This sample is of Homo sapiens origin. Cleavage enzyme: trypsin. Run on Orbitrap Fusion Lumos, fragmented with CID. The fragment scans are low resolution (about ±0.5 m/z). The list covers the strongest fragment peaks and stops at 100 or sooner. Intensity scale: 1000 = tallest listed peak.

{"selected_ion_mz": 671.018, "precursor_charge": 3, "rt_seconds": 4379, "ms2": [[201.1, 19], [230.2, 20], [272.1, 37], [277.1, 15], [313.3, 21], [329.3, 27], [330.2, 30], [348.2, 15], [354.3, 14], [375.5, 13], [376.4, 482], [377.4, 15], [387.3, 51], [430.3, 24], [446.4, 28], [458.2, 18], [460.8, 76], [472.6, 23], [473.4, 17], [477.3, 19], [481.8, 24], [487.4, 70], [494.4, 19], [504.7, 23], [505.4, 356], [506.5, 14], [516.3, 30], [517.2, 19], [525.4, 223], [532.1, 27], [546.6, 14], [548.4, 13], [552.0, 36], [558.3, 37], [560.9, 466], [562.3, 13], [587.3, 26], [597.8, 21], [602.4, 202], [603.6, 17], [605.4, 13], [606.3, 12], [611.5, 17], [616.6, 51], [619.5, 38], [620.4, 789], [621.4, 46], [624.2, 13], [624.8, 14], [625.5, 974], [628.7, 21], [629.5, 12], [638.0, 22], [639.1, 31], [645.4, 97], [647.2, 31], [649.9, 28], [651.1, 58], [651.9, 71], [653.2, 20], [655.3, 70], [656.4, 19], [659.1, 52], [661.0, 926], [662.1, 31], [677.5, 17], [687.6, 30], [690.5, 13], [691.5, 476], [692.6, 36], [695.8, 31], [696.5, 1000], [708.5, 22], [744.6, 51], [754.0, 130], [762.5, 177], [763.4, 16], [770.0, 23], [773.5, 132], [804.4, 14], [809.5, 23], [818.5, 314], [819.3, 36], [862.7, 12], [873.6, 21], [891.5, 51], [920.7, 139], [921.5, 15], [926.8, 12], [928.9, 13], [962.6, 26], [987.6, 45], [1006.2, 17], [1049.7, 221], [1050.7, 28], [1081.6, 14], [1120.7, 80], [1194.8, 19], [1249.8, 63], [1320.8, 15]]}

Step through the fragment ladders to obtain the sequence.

From precursor m/z 671.018 and charge 3+, the neutral mass comes to 2010.032 Da.

The y series goes from the C-terminus, and its starting value is water plus a proton (19.018):
y1 376.4: +357.4 = K(+229.16)
y2 505.4: +129.0 = E
y3 620.4: +115.0 = D
y4 691.5: +71.1 = A
y5 762.5: +71.0 = A
y6 891.5: +129.0 = E
y7 962.6: +71.1 = A
Delta mass, final y ion to intact peptide (MH+): 1048.4 = a gap of unknown composition

We read the b series from the N-terminus, starting from a proton (1.007):
b1 329.3: +328.3 = V with the terminal +229.16
b2 430.3: +101.0 = T
b4 645.4: +215.1 = a gap, perhaps N + T, or Q + S
b5 773.5: +128.1 = Q
b6 920.7: +147.2 = F
b7 1049.7: +129.0 = E
b8 1120.7: +71.0 = A
b9 1249.8: +129.1 = E
b10 1320.8: +71.0 = A

Sequence with mass gaps: [TMT6plex]-VT<215.1>QFEAEAADEK[TMT6plex].

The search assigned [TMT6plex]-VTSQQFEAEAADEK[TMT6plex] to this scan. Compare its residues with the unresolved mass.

- SQ: calculated 215.091, observed 215.1
The peptide's calculated mass is 2010.031 Da.

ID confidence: 99%
Peak labels:
376.4: y1
505.4: y2
620.4: y3
691.5: y4
762.5: y5
891.5: y6
446.4: y6^2+
962.6: y7
481.8: y7^2+
329.3: b1
430.3: b2
645.4: b4
773.5: b5
920.7: b6
1049.7: b7
525.4: b7^2+
1120.7: b8
560.9: b8^2+
1249.8: b9
625.5: b9^2+
1320.8: b10
661.0: b10^2+
696.5: b11^2+
754.0: b12^2+
818.5: b13^2+
487.4: y2-18
602.4: y3-18
873.6: y6-18
516.3: b7-18^2+
651.9: b10-18^2+
809.5: b13-18^2+
377.4: y1 13C
506.5: y2 13C
603.6: y3-18 13C
621.4: y3 13C
692.6: y4 13C
763.4: y5 13C
921.5: b6 13C
1050.7: b7 13C